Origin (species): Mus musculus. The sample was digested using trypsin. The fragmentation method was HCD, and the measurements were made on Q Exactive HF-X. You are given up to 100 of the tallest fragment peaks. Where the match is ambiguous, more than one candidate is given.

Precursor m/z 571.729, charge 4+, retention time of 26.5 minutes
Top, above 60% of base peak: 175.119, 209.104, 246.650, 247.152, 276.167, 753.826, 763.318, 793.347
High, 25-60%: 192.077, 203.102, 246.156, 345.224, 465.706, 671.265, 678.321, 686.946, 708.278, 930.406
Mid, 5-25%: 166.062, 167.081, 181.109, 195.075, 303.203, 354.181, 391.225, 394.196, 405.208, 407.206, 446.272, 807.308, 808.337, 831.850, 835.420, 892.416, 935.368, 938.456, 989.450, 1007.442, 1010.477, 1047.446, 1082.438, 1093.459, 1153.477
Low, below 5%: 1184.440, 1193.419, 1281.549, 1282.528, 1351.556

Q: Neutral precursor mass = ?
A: By the relation M = (m/z − 1.00728) × 4, M is 2282.887 Da.

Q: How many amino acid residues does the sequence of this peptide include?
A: It has 20 residues.

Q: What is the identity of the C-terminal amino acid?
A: Arginine (R)

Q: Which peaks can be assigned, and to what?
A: 793.347 (y_6); 276.167 (y_2); 175.119 (y_1); 763.318 (y_13++); 678.321 (y_5); 930.406 (y_7); 671.265 (y_17+++); 465.706 (y_7++); 405.208 (y_3); 831.850 (y_14++); 1093.459 (y_8); 1351.556 (y_11)

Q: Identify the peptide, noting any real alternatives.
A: GSQM(+15.99)DSHSSGSNYHDSWETR
ID confidence: high, 99%

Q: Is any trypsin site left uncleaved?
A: Missed sites: 0.